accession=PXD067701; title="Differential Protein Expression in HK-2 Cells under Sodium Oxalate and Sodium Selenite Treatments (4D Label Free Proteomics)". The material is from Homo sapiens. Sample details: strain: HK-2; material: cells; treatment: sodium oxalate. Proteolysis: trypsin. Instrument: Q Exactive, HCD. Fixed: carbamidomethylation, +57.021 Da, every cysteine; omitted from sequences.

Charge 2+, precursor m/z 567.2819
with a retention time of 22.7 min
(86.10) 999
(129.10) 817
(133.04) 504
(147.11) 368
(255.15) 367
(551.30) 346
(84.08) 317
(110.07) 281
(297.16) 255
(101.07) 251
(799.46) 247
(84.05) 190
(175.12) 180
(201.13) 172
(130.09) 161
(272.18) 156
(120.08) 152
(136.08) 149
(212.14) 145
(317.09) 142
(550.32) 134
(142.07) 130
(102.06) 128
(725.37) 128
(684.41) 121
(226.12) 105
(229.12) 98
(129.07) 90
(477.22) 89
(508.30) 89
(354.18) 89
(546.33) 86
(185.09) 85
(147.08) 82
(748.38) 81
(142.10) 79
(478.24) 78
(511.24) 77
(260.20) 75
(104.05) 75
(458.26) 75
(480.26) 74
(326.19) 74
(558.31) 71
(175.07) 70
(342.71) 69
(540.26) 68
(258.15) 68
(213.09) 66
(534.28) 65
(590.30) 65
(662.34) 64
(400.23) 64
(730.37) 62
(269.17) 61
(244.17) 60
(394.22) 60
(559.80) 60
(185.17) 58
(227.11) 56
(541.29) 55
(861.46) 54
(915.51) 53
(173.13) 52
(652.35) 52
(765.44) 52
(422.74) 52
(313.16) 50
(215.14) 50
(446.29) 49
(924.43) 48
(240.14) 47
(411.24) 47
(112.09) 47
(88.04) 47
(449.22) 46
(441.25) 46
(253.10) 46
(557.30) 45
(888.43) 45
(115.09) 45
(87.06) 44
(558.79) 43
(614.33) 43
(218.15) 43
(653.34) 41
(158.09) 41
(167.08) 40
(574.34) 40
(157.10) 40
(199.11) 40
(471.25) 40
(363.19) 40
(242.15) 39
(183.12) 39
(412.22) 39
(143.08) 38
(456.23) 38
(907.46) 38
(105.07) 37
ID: SSCPQQWIK (confidence 0.65)
Neutral mass: 1132.549 Da
Marked peaks:
84.05 immonium Q-17
84.08 immonium K-17
86.10 immonium L/I
101.07 immonium Q
129.10 y1-18
130.09 y1-17
133.04 immonium C(cam)
147.08 a2
147.11 y1
175.07 b2
260.20 y2
317.09 b3-18
354.18 internal-PQQ
400.23 y6^2
540.26 internal-PQQW
574.34 y4
799.46 y6